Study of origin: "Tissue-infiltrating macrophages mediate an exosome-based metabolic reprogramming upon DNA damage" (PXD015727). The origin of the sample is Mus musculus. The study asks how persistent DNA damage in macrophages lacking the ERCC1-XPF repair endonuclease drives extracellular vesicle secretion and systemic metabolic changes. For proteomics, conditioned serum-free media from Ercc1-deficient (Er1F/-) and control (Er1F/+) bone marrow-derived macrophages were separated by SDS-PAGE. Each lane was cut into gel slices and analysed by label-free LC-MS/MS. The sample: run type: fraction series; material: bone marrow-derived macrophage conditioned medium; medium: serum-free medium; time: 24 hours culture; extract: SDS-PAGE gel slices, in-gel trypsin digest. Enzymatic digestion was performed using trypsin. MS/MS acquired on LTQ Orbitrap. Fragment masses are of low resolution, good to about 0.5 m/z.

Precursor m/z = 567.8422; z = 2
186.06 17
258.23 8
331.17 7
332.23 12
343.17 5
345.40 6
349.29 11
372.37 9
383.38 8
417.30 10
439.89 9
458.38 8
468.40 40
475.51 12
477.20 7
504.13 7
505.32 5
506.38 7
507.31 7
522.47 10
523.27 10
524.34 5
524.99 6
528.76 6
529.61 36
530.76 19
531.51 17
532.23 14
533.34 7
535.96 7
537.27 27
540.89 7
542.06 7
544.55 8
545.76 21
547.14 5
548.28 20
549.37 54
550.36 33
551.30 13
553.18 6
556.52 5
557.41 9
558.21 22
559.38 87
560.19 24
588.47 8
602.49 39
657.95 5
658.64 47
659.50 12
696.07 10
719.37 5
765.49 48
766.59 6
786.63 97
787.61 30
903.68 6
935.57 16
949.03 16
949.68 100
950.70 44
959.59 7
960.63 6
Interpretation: [+57.0215]-KYKEALLGR (prob. 75%) or K[+57.0215]YKEALLGR (prob. 15%)
The site of the modification is ambiguous.
Protein: Rho GDP-dissociation inhibitor 1 (Arhgdia, Q99PT1)
Protein's organism: Mus musculus
Measured neutral mass: 1133.670 Da
Ion assignments for the leading candidate:
186.06,b1
331.17,b2-H2O
332.23,b2-NH3
345.40,y3
349.29,b2
458.38,y4
475.51,y8++
529.61,y5
588.47,b4-H2O
658.64,y6
786.63,y7
787.61,y7 M+1
903.68,b7
949.68,y8
950.70,y8 M+1